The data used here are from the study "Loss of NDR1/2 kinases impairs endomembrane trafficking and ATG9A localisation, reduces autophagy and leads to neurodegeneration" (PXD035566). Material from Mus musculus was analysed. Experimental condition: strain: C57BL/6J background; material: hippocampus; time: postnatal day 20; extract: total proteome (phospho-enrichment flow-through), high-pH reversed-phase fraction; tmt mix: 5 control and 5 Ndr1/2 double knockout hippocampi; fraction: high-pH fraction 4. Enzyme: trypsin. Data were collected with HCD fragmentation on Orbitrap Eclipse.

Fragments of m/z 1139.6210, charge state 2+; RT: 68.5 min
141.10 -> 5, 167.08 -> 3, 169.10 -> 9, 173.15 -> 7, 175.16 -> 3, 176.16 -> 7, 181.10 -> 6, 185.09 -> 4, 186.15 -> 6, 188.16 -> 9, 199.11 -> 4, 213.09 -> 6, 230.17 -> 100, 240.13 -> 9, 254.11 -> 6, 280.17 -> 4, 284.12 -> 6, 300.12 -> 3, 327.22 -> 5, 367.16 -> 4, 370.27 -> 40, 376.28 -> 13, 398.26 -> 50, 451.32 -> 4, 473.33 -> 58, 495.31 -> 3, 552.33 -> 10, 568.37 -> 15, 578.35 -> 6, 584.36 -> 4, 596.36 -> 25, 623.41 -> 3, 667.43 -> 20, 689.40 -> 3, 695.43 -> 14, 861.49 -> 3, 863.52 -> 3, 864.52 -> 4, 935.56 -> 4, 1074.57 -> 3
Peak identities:
* 141.10 = internal-AP-CO
* 167.08 = internal-PS-H2O
* 169.10 = internal-AP
* 181.10 = internal-PT-H2O
* 185.09 = internal-PS
* 199.11 = internal-PT
* 213.09 = internal-PD
* 230.17 = cleaved tag
* 240.13 = internal-PAA
* 284.12 = internal-PDA
* 300.12 = internal-SPD
* 327.22 = b_1
* 370.27 = a_2
* 376.28 = y_1
* 398.26 = b_2
* 473.33 = y_2
* 495.31 = b_3
* 568.37 = a_4
* 578.35 = b_4-H2O
* 584.36 = y_3-H2O
* 596.36 = b_4
* 667.43 = a_5
* 689.40 = y_4
* 695.43 = b_5
* 861.49 = y_6
* 863.52 = b_7
* 864.52 = b_7 iso1
Assignment: [+229.1629]-PAPTVPAAPSSPDATSEPK[+229.1629] (0.99)
Monoisotopic mass: 2277.2258 Da
Share of listed intensity explained: 86%
Bond coverage: 10 of 18
Protein: Cell cycle exit and neuronal differentiation protein 1 (Cend1, Q9JKC6)